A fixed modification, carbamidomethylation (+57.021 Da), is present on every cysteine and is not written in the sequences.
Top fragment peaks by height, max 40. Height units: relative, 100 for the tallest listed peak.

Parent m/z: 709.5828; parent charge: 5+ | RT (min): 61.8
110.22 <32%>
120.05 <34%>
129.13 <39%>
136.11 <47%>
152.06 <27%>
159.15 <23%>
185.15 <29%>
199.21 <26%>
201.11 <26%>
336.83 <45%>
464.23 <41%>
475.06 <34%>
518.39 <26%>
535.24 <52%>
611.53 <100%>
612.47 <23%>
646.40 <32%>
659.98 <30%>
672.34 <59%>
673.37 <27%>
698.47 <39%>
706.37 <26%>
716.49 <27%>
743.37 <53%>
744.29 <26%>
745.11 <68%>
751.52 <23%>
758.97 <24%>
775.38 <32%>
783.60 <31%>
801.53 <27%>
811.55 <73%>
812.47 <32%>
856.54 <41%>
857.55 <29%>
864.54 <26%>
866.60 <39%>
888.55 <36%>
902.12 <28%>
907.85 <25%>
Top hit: RVIESLIHSGEPLGLEAGSKAELMAVLAHAGMTR
Match confidence: 99%
Runners-up: none in contention
Precursor error: +2.1 ppm
Intensity explained: 71%
Bond coverage: 17 of 33
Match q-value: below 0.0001
Protein: Biosynthetic arginine decarboxylase (speA, Q8XCX9)
Location: 133-166
Order taken from the database: R1-I3, E4-L6, G10-E11, A17-E22, L23-V26, G31-R34
Fragment assignments: y4 at 464.23, y5 at 535.24, y6 at 672.34, y6^2 at 336.83, y7 at 743.37, y8 at 856.54, y18^2 at 907.85, y23^3 at 775.38, b3^2 at 185.15, b6 at 698.47, b7 at 811.55, b8^2 at 475.06, b9^2 at 518.39, b11^2 at 611.53, b12^2 at 659.98, b13^2 at 716.49, b14^2 at 745.11, b15^2 at 801.53, b22^3 at 758.97, a1 at 129.13, parent-18^5 at 706.37, H immonium at 110.22, y6 M+1 at 673.37, y7 M+1 at 744.29, b7 M+1 at 812.47, y8 M+1 at 857.55

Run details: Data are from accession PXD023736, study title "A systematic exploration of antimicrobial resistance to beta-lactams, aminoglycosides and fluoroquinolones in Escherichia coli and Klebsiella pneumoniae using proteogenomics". Derived from Escherichia coli. Sample details: material: cell pellet; medium: Mueller-Hinton II broth; time: overnight culture. Digestion of the proteins employed trypsin. Precursors were fragmented using HCD; instrument: Orbitrap Fusion Lumos. Low-resolution MS/MS; allow 0.5 m/z on fragment masses.